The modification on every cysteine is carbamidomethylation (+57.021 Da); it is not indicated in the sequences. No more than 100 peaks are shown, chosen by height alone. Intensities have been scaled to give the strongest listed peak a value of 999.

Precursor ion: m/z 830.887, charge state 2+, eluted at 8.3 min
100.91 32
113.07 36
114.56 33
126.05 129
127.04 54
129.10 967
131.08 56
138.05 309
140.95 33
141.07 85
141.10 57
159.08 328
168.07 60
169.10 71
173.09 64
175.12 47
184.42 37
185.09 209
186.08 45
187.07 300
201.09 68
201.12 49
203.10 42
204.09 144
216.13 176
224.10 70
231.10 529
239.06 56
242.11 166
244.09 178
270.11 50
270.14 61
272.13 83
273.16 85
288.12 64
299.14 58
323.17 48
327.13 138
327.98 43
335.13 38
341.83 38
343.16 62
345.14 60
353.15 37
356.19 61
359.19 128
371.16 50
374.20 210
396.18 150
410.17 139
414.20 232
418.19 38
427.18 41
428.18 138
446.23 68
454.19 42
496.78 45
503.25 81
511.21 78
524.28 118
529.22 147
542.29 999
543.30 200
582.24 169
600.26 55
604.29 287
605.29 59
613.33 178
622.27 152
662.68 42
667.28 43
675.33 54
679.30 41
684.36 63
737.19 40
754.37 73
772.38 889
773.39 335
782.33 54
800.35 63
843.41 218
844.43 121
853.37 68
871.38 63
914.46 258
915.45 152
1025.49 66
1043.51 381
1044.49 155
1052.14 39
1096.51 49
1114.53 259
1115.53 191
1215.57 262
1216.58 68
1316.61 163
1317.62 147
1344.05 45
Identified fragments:
* 231.10 = y2
* 359.19 = y3
* 446.23 = y4
* 503.25 = y5
* 604.29 = y6
* 675.33 = y7
* 772.38 = y8
* 843.41 = y9
* 914.46 = y10
* 1043.51 = y11
* 1114.53 = y12
* 1316.61 = y14
* 187.07 = b2
* 244.09 = b3
* 345.14 = b4
* 754.37 = y8-H2O
* 1025.49 = y11-H2O
* 1096.51 = y12-H2O
* 327.13 = b4-H2O
* 428.18 = b5-H2O
* 529.22 = b6-H2O
* 600.26 = b7-H2O
* 800.35 = b9-H2O
* 871.38 = b10-H2O
* 159.08 = a2
* 141.10 = int. AP-CO
* 169.10 = int. AP
* 173.09 = int. TA
* 185.09 = int. TT-H2O
* 201.09 = int. AE
* 203.10 = int. TT
* 216.13 = int. SK
* 270.11 = int. EGT-H2O
* 270.14 = int. PAT
* 272.13 = int. AEA
* 273.16 = int. GSK
* 288.12 = int. EGT
* 343.16 = int. AEAA
* 374.20 = int. TGSK
* 414.20 = int. PATGS
* 542.29 = int. PATGSK
* 543.30 = int. PATGSK isotope
* 605.29 = y6 isotope
* 773.39 = y8 isotope
* 1115.53 = y12 isotope
* 1317.62 = y14 isotope
Peptide call: GEGTTTAEAAPATGSKPD (near certain)
Calculated mass: 1659.7588 Da
Share of listed intensity explained: 62%
Cleavages seen: 14 of 17
Species: Homo sapiens
Neutral mass: 1659.759 Da

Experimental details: Origin (species): Homo sapiens. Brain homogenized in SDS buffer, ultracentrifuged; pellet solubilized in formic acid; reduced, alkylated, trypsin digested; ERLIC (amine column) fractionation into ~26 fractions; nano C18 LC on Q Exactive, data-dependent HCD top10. Recorded for this sample: run type: fraction series; material: post-mortem brain tissue; clinical group: dementia; fraction: ERLIC fraction 11. The fragments were produced by HCD.